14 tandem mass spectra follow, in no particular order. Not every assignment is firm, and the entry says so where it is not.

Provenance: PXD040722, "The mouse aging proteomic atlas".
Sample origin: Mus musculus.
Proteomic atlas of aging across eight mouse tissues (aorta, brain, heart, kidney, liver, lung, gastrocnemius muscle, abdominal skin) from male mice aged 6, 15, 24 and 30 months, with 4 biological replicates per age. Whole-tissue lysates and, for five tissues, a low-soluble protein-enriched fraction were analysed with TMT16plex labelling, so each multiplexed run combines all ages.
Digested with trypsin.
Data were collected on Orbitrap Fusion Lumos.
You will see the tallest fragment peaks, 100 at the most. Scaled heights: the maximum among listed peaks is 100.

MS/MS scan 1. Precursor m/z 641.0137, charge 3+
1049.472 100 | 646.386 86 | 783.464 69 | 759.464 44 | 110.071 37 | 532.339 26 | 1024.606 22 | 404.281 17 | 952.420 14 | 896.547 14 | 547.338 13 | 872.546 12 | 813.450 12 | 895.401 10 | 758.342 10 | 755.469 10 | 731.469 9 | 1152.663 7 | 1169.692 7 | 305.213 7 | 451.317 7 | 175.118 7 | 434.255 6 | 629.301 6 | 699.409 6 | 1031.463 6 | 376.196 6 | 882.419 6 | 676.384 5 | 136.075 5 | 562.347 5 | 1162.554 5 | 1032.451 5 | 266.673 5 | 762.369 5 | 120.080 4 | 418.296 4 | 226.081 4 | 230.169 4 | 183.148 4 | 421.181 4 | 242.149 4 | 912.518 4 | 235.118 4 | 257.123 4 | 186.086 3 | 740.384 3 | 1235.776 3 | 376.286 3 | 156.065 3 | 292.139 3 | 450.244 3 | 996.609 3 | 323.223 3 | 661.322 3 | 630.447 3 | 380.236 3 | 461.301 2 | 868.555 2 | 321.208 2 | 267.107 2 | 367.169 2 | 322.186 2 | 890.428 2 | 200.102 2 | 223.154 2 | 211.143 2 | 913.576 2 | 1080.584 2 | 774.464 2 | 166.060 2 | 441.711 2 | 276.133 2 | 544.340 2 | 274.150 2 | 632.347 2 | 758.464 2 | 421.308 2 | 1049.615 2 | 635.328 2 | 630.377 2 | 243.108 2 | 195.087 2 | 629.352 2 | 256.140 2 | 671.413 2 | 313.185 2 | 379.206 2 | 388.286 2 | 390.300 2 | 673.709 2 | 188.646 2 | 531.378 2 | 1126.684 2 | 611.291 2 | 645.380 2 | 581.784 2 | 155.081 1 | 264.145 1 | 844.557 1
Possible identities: not identified

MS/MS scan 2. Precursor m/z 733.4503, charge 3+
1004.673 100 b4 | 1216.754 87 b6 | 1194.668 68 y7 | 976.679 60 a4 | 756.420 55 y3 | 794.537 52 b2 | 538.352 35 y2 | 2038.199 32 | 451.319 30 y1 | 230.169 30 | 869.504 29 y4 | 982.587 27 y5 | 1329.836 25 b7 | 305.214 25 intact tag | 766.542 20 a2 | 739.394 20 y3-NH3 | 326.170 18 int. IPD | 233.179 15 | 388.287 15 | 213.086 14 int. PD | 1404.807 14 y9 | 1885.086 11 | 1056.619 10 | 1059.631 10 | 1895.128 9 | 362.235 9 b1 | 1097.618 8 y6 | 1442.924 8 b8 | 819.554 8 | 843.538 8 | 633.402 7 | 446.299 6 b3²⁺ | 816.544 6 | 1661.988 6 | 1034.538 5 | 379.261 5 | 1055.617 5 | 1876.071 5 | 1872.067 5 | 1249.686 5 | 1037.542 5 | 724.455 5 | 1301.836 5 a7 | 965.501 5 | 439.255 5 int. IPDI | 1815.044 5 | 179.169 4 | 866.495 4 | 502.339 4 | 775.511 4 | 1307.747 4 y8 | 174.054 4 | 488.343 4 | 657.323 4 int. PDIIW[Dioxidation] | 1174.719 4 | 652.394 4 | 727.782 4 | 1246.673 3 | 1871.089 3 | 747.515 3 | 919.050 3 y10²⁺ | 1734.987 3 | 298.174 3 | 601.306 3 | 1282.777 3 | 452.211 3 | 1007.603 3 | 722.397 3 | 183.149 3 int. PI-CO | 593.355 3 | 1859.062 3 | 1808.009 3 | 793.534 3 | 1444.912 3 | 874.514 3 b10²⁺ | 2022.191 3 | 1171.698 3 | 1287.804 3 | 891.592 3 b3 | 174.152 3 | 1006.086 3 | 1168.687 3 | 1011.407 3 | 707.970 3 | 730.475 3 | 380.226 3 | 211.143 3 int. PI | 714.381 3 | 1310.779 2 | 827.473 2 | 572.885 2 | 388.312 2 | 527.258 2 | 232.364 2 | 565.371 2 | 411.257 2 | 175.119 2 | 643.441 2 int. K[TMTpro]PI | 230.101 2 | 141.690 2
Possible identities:
- [TMTpro]-GK[TMTpro]PIPDIIW[Dioxidation]SK[TMTpro] (probable, 90%)
Mods: a TMTpro tag on the N-terminus, a TMTpro tag on K2, dioxidation on W9 and a TMTpro tag on K11
Theoretical neutral mass: 2197.3292 Da
Precursor error: -0.1 ppm

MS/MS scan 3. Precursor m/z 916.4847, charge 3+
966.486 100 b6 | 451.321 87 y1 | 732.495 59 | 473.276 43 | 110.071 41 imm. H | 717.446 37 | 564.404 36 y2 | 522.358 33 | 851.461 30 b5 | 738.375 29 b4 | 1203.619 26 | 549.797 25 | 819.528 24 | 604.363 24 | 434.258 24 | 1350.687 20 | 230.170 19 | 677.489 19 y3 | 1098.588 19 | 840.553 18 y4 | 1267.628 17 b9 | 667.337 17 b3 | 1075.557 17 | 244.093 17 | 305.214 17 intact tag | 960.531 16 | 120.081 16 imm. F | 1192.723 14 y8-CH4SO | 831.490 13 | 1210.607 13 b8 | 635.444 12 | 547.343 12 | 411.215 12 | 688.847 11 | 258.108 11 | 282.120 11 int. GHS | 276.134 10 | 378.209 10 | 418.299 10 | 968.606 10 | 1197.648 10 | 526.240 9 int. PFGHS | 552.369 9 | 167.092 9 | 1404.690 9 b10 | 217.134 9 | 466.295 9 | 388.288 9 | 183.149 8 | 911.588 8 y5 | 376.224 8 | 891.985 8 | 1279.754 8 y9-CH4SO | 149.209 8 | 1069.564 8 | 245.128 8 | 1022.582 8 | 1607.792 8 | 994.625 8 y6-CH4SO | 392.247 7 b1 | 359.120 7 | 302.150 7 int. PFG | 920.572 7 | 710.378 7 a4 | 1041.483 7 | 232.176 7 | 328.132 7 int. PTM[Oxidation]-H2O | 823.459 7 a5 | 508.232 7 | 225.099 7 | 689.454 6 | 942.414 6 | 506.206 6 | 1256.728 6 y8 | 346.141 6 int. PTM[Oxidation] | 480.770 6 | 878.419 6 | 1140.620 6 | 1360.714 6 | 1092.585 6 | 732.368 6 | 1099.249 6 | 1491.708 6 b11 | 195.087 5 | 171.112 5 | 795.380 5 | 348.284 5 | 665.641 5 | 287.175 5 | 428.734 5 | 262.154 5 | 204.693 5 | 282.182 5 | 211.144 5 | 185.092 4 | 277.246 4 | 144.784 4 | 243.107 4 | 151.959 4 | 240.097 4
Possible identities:
- [TMTpro]-SGW[Dioxidation]AIDPFGHSPTM[Oxidation]AYLLK[TMTpro] (likely, 75%)
- [TMTpro]-SGW[Dioxidation]AIDPFGHSP[Oxidation]TMAYLLK[TMTpro] (unlikely, 10%)

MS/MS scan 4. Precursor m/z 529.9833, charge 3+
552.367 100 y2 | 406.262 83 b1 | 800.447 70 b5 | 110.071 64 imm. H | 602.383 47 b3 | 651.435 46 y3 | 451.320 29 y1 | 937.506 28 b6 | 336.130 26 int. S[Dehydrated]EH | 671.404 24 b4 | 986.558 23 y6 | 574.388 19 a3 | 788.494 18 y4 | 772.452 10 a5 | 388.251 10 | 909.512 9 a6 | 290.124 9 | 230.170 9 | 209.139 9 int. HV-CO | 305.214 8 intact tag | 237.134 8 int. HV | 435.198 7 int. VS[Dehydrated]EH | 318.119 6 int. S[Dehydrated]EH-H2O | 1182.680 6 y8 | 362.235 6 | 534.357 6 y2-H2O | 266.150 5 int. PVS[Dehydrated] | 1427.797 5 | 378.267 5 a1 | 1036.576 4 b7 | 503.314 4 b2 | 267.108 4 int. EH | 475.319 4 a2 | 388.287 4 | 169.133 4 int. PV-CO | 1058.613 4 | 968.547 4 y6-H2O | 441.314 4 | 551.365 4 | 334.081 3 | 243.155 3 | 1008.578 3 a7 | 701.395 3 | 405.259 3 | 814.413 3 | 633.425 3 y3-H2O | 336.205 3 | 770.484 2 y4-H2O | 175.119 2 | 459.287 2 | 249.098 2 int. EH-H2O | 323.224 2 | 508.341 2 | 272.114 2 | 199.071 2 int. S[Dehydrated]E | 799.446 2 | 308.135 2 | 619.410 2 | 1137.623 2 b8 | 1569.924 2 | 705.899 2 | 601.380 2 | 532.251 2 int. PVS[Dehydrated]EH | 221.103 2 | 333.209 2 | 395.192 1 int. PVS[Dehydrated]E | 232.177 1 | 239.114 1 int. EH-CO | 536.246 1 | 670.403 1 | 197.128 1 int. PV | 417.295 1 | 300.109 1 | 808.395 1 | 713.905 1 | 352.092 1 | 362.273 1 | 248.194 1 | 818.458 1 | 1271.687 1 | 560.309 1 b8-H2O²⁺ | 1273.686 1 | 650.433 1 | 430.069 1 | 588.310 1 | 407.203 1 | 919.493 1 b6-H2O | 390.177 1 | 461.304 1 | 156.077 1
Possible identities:
- [TMTpro]-TPVS[Dehydrated]EHVTK[TMTpro] (likely, 80%)
- [TMTpro]-TPVSE[Dehydrated]HVTK[TMTpro] (unlikely, 10%)

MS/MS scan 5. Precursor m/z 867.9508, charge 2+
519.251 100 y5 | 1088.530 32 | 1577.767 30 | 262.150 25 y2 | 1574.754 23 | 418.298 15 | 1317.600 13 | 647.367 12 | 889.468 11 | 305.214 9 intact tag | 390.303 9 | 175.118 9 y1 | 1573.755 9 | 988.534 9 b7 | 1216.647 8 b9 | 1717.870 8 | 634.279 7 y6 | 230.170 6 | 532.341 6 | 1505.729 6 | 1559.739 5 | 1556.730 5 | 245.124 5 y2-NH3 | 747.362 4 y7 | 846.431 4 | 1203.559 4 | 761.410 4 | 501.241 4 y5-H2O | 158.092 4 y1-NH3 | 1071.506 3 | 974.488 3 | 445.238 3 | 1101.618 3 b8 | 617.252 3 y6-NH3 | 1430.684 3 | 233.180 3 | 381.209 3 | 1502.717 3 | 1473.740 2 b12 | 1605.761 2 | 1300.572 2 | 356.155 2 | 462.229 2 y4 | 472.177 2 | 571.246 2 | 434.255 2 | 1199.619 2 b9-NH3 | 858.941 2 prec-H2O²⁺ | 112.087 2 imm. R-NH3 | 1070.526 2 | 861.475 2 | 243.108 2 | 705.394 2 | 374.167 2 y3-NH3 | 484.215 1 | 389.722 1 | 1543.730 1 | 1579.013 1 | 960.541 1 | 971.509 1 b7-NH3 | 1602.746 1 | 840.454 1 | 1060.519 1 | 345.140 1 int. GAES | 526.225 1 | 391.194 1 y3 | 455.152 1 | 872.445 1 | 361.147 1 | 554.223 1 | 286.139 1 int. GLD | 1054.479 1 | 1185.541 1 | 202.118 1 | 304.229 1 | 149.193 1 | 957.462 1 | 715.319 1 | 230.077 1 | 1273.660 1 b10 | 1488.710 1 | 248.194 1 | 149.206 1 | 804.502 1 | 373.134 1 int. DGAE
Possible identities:
- [TMTpro]-PQASSRGLDGAESR (probable, 90%)
Mods: a TMTpro tag on the N-terminus
Theoretical neutral mass: 1733.8981 Da
Precursor error: -6.4 ppm

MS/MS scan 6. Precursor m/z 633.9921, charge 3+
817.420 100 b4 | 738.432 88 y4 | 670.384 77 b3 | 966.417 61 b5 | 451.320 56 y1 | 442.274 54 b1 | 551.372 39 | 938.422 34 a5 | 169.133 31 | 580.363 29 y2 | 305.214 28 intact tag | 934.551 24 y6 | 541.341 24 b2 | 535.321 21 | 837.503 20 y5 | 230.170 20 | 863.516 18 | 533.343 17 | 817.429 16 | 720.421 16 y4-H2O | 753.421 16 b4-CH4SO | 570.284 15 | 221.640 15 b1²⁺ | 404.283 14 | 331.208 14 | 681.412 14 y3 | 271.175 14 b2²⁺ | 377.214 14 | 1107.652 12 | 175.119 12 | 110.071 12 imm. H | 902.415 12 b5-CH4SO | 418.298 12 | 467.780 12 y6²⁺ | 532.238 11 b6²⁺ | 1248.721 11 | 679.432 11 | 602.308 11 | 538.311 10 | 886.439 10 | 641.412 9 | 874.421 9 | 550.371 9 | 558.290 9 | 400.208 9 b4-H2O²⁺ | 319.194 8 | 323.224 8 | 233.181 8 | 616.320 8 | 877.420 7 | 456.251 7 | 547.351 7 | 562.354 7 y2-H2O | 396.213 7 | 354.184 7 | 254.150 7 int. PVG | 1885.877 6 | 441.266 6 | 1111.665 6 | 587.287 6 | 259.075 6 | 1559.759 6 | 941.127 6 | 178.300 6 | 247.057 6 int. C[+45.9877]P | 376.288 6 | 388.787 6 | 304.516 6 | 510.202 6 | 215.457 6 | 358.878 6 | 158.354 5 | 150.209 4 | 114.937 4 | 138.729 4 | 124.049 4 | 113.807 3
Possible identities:
- [+304.2071]-HVEM[+15.9949]C[+45.9877]PVGTEK[+304.2071] (probable, 90%)

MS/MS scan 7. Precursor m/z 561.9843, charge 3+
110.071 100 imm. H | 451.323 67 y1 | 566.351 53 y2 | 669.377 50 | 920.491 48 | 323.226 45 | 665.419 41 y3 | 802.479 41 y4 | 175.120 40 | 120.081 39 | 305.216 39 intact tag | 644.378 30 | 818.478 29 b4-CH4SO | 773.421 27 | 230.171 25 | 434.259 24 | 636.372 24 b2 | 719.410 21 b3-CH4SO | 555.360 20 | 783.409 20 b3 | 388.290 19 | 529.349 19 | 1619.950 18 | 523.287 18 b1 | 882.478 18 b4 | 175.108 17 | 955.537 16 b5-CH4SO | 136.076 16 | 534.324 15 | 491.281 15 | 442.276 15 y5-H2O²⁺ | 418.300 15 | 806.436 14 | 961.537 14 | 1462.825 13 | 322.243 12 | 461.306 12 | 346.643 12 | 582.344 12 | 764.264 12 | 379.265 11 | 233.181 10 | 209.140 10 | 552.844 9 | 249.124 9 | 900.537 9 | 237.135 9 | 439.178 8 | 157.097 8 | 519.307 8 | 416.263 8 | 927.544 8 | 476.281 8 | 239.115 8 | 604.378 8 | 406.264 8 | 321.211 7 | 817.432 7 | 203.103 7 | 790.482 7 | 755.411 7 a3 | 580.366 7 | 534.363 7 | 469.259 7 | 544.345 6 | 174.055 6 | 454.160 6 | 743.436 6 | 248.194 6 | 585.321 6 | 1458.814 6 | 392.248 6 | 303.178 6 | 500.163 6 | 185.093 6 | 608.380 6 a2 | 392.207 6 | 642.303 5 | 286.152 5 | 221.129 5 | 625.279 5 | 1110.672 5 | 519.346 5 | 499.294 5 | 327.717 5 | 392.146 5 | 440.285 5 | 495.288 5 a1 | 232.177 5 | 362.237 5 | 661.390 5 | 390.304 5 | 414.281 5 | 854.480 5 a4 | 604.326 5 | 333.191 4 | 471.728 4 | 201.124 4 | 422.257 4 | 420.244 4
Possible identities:
- [TMTpro]-W[Dioxidation]LM[Oxidation]VHVDK[TMTpro] (probable, 90%)
Mods: a TMTpro tag on the N-terminus, dioxidation on W1, oxidation on M3 and a TMTpro tag on K8
Theoretical neutral mass: 1682.9311 Da
Precursor error: -0.0 ppm

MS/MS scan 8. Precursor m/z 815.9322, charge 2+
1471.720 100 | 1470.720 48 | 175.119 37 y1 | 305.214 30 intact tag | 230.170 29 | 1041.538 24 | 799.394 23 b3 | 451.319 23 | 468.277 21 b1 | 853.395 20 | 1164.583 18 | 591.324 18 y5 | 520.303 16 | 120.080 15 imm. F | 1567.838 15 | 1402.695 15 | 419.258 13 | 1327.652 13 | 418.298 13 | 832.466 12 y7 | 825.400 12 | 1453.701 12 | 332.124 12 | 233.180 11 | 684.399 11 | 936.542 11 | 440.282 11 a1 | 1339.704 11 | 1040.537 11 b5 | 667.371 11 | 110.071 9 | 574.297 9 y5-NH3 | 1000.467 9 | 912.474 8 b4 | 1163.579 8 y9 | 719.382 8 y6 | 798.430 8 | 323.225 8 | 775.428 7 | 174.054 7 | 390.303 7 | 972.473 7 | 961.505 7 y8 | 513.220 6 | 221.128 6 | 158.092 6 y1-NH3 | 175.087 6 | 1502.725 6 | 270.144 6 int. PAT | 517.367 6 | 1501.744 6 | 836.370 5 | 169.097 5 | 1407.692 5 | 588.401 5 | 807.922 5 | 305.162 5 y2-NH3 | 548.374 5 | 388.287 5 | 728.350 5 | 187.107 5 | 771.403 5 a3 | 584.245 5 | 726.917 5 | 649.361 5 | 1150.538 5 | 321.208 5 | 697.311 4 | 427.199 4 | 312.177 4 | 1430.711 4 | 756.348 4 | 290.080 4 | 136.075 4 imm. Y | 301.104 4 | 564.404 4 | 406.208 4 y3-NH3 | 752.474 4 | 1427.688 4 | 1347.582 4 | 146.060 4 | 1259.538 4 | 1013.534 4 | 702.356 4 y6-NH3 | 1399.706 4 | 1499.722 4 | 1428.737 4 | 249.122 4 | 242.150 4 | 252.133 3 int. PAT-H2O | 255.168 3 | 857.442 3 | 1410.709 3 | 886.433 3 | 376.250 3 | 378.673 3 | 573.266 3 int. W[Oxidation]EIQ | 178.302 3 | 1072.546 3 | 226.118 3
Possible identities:
- [TMTpro]-YW[Oxidation]EIQPATFR (probable, 90%)
Mods: a TMTpro tag on the N-terminus and oxidation on W2
Theoretical neutral mass: 1629.8476 Da
Precursor error: +1.4 ppm

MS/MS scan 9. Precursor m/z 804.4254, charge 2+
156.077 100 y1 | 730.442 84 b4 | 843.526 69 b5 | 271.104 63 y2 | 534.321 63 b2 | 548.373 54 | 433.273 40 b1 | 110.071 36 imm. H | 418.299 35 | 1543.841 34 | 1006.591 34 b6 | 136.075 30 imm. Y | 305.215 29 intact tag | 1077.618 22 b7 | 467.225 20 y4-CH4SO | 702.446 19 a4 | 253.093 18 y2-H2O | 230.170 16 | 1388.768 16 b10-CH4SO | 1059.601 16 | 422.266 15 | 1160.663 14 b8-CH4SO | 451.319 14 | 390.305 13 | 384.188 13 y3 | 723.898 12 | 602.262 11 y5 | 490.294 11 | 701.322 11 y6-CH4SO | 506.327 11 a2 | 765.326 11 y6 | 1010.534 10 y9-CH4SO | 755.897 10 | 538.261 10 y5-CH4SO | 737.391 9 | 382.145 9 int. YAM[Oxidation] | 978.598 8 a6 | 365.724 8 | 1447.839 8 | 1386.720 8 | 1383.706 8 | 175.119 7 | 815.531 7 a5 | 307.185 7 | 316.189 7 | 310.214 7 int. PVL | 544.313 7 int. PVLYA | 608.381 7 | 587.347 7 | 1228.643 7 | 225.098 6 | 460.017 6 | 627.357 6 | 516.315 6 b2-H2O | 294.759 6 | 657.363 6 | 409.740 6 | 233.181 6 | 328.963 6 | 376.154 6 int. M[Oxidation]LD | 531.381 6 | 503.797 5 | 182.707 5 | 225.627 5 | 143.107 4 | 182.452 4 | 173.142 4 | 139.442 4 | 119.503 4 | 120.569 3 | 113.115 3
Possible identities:
- [TMTpro]-QTPVLYAM[Oxidation]LDH (confident, 99%)
Mods: a TMTpro tag on the N-terminus and oxidation on M8
Theoretical neutral mass: 1606.8350 Da
Precursor error: +0.8 ppm

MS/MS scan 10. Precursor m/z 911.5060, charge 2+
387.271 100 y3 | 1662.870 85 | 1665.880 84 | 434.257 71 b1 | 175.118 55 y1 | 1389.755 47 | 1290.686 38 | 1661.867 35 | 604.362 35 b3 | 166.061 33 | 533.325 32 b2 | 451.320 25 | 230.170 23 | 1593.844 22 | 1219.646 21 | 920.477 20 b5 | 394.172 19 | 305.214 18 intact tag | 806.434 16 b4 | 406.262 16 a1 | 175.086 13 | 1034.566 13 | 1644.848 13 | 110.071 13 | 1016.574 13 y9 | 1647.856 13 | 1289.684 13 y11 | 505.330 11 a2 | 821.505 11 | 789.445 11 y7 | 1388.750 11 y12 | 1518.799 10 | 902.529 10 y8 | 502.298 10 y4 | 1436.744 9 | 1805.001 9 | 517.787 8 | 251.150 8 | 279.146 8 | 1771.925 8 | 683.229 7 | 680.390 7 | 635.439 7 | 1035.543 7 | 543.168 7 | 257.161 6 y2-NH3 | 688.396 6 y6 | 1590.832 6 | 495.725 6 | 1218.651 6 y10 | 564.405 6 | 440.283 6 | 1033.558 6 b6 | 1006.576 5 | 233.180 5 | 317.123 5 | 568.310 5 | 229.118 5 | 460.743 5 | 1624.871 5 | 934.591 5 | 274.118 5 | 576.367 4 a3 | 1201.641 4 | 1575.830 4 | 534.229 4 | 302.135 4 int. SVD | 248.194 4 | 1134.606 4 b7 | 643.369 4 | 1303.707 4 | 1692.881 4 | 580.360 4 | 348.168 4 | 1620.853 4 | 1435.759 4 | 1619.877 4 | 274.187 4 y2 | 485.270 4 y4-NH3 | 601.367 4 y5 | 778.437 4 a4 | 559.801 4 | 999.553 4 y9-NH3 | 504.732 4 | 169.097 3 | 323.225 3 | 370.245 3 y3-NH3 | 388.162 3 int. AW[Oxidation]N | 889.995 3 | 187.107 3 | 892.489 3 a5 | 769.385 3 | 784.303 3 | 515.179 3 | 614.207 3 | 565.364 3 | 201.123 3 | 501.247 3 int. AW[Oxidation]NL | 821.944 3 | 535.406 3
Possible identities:
- [TMTpro]-EVAW[Oxidation]NLTSVDLVR (probable, 90%)
Mods: a TMTpro tag on the N-terminus and oxidation on W4
Theoretical neutral mass: 1820.9957 Da
Precursor error: +1.0 ppm

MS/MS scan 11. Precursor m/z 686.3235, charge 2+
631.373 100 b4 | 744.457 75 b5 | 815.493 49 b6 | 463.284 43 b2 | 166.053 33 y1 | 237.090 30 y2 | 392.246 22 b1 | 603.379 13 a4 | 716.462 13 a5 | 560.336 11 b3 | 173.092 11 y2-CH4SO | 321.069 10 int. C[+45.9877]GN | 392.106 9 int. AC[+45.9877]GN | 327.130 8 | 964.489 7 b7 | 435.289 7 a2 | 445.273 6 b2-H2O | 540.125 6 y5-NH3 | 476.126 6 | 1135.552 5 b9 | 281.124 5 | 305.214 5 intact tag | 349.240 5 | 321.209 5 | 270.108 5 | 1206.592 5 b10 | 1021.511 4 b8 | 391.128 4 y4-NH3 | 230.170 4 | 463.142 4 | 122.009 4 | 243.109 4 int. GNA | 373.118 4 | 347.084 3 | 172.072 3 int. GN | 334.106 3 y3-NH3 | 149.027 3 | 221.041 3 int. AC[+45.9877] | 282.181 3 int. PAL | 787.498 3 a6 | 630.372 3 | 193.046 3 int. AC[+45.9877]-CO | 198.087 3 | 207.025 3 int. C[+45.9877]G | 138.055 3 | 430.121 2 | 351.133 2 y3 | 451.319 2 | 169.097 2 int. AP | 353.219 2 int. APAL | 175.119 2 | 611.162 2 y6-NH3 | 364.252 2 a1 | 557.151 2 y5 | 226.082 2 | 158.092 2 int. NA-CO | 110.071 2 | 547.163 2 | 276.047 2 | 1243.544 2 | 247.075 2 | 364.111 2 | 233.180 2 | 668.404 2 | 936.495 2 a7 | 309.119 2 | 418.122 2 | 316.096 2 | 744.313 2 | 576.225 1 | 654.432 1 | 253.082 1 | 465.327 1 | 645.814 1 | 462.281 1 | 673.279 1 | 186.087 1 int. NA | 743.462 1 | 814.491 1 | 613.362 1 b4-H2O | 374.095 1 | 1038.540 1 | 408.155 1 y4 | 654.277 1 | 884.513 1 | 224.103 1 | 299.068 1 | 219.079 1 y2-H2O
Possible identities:
- [+304.2071]-SAPALAC[+45.9877]GNAM[+15.9949] (probable, 90%)

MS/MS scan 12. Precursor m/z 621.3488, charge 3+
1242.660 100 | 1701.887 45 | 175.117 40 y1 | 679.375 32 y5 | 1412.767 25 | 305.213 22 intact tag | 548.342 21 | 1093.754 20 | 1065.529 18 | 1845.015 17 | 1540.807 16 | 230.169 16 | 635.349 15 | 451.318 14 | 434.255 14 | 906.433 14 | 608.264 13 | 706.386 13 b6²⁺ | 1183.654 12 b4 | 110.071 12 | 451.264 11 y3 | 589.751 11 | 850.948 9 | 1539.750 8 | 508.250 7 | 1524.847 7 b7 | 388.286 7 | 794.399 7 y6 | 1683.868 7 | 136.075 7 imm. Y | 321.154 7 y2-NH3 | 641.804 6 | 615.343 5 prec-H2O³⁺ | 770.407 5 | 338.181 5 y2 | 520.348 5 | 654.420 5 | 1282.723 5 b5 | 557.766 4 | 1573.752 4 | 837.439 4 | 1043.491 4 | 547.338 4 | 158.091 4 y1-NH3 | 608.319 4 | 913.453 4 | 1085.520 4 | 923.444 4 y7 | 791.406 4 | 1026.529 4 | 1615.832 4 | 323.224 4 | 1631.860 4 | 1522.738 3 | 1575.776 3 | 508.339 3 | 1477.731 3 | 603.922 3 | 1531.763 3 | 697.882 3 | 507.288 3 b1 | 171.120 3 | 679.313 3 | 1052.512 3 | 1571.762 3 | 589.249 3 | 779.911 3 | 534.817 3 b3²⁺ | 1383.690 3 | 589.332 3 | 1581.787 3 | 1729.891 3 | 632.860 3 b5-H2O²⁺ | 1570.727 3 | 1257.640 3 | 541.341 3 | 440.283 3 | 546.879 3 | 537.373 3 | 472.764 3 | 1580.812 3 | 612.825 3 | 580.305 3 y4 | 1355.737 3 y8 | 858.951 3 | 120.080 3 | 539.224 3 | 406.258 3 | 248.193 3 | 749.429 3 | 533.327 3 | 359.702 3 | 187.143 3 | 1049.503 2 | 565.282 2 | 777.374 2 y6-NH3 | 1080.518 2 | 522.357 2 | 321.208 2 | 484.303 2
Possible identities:
- [TMTpro]-W[Oxidation]K[TMTpro]EDVELYR (probable, 90%)
Mods: a TMTpro tag on the N-terminus, oxidation on W1 and a TMTpro tag on K2
Theoretical neutral mass: 1861.0231 Da
Precursor error: +0.8 ppm

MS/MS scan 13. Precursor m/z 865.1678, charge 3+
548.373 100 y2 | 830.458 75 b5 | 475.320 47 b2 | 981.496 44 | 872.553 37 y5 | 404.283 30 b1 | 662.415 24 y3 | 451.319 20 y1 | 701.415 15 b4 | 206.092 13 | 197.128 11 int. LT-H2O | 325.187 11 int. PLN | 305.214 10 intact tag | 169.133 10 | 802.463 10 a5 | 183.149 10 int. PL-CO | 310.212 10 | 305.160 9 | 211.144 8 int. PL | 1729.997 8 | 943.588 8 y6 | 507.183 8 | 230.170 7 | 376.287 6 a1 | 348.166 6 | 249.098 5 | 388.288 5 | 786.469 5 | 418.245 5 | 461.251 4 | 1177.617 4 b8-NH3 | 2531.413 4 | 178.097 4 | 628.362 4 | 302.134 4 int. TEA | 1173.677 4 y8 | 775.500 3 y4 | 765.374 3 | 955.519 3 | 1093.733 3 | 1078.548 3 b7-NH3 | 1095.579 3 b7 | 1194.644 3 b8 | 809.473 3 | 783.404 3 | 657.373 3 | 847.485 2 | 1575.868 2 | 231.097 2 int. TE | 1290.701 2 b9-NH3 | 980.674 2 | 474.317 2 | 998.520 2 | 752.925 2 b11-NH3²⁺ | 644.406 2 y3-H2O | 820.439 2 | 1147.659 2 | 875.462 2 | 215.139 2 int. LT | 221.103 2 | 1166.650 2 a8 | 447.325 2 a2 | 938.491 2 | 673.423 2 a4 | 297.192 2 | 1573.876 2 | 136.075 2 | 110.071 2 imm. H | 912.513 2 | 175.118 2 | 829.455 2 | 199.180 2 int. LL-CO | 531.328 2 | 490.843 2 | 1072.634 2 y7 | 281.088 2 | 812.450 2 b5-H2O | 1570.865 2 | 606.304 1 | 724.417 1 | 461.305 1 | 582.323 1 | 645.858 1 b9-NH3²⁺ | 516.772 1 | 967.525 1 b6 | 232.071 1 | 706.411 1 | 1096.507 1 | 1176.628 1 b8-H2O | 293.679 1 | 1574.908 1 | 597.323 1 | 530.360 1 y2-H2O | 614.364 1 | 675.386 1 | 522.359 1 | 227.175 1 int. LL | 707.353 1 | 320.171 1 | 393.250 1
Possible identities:
- [TMTpro]-VAPEEHQVLLTEAPLNPK[TMTpro] (likely, 75%)
- other (unlikely, 25%)

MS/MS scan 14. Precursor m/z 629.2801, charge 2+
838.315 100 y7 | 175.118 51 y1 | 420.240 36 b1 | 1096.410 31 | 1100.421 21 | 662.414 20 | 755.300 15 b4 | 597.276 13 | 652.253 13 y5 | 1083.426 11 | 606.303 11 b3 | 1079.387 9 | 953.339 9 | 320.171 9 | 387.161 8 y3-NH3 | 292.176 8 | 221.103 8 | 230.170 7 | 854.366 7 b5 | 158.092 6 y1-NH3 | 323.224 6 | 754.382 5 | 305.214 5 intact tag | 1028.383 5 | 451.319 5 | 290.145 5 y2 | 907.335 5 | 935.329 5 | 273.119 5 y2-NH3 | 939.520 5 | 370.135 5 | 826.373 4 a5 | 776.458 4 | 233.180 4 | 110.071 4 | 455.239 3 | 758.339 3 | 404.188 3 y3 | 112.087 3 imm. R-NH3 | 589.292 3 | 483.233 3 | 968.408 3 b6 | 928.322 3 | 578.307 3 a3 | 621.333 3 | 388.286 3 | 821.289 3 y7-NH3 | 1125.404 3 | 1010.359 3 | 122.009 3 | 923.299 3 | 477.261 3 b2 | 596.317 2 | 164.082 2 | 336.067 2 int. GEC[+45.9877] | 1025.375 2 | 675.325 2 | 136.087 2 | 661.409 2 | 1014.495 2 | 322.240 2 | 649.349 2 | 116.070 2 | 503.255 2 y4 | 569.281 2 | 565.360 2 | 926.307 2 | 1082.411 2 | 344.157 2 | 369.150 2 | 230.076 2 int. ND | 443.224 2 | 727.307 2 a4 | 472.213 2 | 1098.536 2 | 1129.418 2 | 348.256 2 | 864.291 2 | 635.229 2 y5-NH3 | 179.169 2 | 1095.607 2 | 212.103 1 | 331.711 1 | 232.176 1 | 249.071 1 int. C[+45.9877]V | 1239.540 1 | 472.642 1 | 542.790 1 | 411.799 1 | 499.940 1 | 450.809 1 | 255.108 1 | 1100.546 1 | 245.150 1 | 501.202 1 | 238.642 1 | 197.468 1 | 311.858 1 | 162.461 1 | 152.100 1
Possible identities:
- [+304.2071]-N[+0.9840]GEC[+45.9877]VNDR (probable, 90%)